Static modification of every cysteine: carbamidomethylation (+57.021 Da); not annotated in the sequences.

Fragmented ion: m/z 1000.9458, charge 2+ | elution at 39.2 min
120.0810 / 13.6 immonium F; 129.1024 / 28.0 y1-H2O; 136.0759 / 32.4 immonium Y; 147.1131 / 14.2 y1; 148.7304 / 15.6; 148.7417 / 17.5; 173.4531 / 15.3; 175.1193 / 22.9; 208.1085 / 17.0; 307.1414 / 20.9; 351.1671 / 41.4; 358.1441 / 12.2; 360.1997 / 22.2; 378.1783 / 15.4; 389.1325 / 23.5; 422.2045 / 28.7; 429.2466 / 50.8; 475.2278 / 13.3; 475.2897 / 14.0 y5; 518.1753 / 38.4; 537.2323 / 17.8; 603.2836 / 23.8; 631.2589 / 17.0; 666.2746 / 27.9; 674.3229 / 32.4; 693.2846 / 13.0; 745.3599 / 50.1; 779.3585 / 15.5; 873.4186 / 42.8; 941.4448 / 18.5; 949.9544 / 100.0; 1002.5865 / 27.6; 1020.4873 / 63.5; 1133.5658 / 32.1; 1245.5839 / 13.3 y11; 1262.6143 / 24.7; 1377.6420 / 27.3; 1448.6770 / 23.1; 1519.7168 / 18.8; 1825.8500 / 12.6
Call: FTYTNENDYYNTSGAIK, probability 60%
Neutral mass: 1999.877 Da

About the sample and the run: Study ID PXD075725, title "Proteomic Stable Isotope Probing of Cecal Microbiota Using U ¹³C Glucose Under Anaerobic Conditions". Proteomic stable isotope probing was used to identify active members of mouse cecal microbiota that assimilate carbon from glucose. Cecal microbiota were incubated anaerobically in deoxygenated M9 medium with 100% U-13C glucose, and proteins were analysed by metaproteomics to measure 13C incorporation. Enzyme used for proteolysis: trypsin. Acquired on Orbitrap Fusion Lumos with HCD.